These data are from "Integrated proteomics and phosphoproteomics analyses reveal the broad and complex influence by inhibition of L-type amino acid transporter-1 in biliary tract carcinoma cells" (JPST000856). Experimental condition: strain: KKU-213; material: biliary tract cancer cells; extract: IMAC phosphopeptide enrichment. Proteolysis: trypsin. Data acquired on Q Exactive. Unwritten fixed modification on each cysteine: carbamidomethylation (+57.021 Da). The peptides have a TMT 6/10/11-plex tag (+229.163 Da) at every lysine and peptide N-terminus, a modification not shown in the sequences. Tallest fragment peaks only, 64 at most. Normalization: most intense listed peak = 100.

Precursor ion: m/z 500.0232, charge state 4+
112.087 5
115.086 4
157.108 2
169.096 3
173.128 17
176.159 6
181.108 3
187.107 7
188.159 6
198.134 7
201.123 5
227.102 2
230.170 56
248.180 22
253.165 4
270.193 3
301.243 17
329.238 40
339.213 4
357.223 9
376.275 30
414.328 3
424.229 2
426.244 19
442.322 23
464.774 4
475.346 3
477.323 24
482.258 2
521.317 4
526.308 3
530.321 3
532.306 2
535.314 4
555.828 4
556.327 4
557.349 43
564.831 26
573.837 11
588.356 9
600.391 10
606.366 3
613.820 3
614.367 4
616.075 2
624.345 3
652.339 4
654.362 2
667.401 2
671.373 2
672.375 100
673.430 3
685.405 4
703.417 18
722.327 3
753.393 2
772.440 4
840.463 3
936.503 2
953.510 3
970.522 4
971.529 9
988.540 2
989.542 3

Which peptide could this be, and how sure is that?
VLDDVSIRS[Phospho]PETK [very likely] / VLDDVS[Phospho]IRSPETK [long shot]
Localization is not certain.

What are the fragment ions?
376.275 (y1 +K), 477.323 (y2 +T), 606.366 (y3 +E), 703.417 (y4 +P), 613.820 (y8^2+), 329.238 (b1 +V), 442.322 (b2 +L), 557.349 (b3 +D), 672.375 (b4 +D), 588.356 (y3-H2O), 685.405 (y4-H2O), 772.440 (y5-H3PO4), 464.774 (y6-H3PO4^2+), 521.317 (y7-H3PO4^2+), 564.831 (y8-H3PO4^2+), 614.367 (y9-H3PO4^2+), 654.362 (b4-H2O), 840.463 (b6-H2O), 301.243 (a1), 414.328 (a2), 169.096 (internal-VS-H2O), 173.128 (internal-SI-CO), 187.107 (internal-VS), 201.123 (internal-SI), 227.102 (internal-PE), 270.193 (internal-IR), 339.213 (internal-SIR-H2O), 357.223 (internal-SIR), 112.087 (imm R-NH3), 230.170 (whole tag)

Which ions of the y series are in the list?
y1, y2, y3, y4 and y8.

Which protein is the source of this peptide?
Nucleosome-remodeling factor subunit BPTF (BPTF, Q12830), residues 1292 to 1304.

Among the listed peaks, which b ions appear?
b1, b2, b3 and b4.